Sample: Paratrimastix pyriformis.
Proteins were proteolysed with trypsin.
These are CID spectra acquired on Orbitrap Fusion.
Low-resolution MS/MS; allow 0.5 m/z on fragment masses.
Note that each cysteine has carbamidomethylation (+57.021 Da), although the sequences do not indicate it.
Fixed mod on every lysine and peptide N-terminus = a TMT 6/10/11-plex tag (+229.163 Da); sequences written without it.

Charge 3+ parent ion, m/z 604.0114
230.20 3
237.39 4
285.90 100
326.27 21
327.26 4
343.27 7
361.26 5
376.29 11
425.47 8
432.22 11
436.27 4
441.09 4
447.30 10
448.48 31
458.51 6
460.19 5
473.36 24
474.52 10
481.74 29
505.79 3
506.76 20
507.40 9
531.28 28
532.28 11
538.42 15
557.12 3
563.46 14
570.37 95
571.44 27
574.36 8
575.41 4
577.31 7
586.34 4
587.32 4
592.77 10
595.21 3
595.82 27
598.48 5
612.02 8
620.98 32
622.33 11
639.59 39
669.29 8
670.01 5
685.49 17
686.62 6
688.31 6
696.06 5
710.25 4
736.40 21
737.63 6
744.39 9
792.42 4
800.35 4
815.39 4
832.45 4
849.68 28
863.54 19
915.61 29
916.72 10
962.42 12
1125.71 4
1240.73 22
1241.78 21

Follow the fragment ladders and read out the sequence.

The precursor, m/z 604.0114 with charge state 3+, has neutral mass 1809.012 Da.

Start at 19.018 (water plus a proton) and follow the y series from the C-terminus:
y1 376.29: +357.27 = K(+229.16)
y2 473.36: +97.07 = P
y3 570.37: +97.01 = P
y4 685.49: +115.12 = D
MH+ exceeds the last y ion by 1124.53, corresponding to an open gap

b series (read from the N-terminus; start 1.007, a proton):
b1 361.26: +360.25 = M with the terminal +229.16
b2 460.19: +98.93 = V
b3 531.28: +71.09 = A
b(n) 800.35: +269.07 = maybe L/I + R; order not shown
b(n) 915.61: +115.26 = D
b(n) 1125.71: +210.10 = maybe L/I + P; order not shown
b(n) 1240.73: +115.02 = D
Difference between MH+ less water and the last b ion: 551.28 = an open gap

Partial sequence: MVA<gap 269.07>D<gap 210.10>DPPK.

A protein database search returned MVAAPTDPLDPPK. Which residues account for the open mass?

APT accounts for the 269.07 gap (calc. 269.138).
PL accounts for the 210.10 gap (calc. 210.137).
Its calculated mass is 1809.011 Da, and the precursor gives 1809.012.

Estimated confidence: 0.99
Interpreted peaks: 376.29 (y1) | 473.36 (y2) | 237.39 (y2++) | 570.37 (y3) | 285.90 (y3++) | 685.49 (y4) | 343.27 (y4++) | 448.48 (y6++) | 505.79 (y7++) | 361.26 (b1) | 460.19 (b2) | 531.28 (b3) | 800.35 (b6) | 915.61 (b7) | 458.51 (b7++) | 506.76 (b8++) | 1125.71 (b9) | 563.46 (b9++) | 1240.73 (b10) | 620.98 (b10++) | 669.29 (b11++) | 595.82 (y9-H2O++) | 612.02 (b10-H2O++) | 432.22 (a2) | 574.36 (a4) | 474.52 (y2 M+1) | 532.28 (b3 M+1) | 571.44 (y3 M+1) | 686.62 (y4 M+1) | 916.72 (b7 M+1) | 1241.78 (b10 M+1)